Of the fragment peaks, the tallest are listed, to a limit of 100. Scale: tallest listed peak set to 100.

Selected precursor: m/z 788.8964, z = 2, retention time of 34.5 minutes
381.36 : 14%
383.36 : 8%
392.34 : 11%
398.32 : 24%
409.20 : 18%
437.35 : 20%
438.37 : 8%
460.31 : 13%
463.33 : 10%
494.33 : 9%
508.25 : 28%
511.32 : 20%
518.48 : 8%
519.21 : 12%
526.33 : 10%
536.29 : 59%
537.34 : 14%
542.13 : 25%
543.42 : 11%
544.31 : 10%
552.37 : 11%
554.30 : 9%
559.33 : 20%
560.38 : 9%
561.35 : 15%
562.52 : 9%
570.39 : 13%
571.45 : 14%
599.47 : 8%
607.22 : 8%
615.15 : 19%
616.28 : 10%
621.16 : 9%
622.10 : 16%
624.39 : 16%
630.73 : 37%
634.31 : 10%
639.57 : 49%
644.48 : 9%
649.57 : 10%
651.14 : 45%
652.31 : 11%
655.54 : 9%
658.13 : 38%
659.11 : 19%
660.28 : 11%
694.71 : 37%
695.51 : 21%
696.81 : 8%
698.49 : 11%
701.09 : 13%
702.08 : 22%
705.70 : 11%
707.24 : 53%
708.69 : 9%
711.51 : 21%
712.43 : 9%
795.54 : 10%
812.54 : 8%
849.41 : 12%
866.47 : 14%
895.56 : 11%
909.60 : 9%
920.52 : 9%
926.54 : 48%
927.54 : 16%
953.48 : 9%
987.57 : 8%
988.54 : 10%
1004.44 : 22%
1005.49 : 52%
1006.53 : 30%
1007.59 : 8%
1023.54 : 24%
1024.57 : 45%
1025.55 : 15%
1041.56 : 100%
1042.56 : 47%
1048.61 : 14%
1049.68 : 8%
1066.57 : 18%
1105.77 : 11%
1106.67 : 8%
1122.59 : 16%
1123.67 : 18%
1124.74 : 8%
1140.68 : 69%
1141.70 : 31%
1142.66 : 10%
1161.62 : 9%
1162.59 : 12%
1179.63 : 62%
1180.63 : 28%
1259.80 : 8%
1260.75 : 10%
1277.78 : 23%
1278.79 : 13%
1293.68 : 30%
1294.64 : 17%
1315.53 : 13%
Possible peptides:
1. GNQHVDNTSLINHK: near certain
PTMs: none; Monoisotopic mass: 1575.7754 Da; Measured neutral mass: 1575.778 Da; Order not shown by the fragments: G1-Q3, H13-K14
Interpreted peaks:
b(7)²⁺ 383.36
y(3) 398.32
a(4) 409.20
b(4) 437.35
b(4) M+1 438.37
y(4)-NH3 494.33
y(4) 511.32
b(5)-NH3 519.21
b(5) 536.29
b(5) M+1 537.34
y(5) 624.39
b(6)-NH3 634.31
y(11)²⁺ 639.57
y(6) 711.51
y(6) M+1 712.43
y(7) 812.54
b(8)-NH3 849.41
b(8) 866.47
y(8) 926.54
y(8) M+1 927.54
b(9) 953.48
y(9)-H2O 1023.54
y(9)-NH3 1024.57
y(9)-NH3 M+1 1025.55
y(9) 1041.56
y(9) M+1 1042.56
b(10) 1066.57
y(10)-H2O 1122.59
y(10) 1140.68
y(10) M+1 1141.70
b(11)-H2O 1161.62
b(11)-NH3 1162.59
b(11) 1179.63
b(11) M+1 1180.63
y(11) 1277.78
y(11) M+1 1278.79
b(12) 1293.68
b(12) M+1 1294.64

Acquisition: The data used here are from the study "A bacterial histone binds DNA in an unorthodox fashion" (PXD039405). The study tests whether the histone-fold protein Bd0055 is an abundant chromatin component in the predatory bacterium Bdellovibrio bacteriovorus. Label-free proteomics was done on whole cell extracts of attack-phase cells and on sucrose-gradient fractions (soluble top fraction versus nucleoid fraction) to measure protein abundance and nucleoid enrichment. This deposit holds whole cell extract runs and top-fraction runs, each in duplicate. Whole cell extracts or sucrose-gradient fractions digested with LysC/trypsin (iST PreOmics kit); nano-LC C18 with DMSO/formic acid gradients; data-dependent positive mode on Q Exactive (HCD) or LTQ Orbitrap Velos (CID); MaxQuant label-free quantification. Conditions of this sample: organism: Bdellovibrio bacteriovorus; material: cells; extract: sucrose gradient top fraction (soluble cytosolic proteins); method: LTQ Orbitrap Velos, CID, 120 min stepped gradient. The proteins were cleaved with trypsin. For these spectra the fragmentation method was CID. Fragment tolerance: 0.5 m/z.